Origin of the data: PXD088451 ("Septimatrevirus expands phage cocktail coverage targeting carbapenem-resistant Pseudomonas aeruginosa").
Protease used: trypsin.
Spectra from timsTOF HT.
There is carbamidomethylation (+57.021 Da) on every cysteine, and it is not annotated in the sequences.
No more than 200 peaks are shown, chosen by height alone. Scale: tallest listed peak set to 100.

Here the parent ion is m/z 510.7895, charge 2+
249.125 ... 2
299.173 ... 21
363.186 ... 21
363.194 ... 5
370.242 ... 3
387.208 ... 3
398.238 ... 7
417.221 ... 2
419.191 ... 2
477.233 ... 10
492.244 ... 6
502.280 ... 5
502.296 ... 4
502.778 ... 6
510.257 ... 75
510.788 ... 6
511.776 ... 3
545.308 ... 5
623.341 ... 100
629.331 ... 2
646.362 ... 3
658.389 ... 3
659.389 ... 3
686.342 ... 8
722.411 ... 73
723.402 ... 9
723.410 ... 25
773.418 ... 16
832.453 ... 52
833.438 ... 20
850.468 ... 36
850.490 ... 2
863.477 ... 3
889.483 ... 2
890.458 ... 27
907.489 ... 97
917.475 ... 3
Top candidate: LGQVLFTDK
P(correct): 99%
Share of listed intensity explained: 78%; Bonds covered: 5 of 8; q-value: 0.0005; Order not shown by the fragments: L5-F6, T7-K9
Assigned peaks: y3 363.186 | y5 623.341 | y6 722.411 | y7 850.468 | y8 907.489 | b3 299.173 | b4 398.238 | b6 658.389 | y4-H2O 492.244 | y7-H2O 832.453 | y7-NH3 833.438 | y7-NH3^2 417.221 | y8-H2O 889.483 | y8-NH3 890.458 | a4 370.242 | parent-NH3^2 502.280 | parent^2 510.788 | internal FT 249.125 | internal LFTD 477.233 | parent-NH3^2 M+1 502.778 | y6 M+1 723.410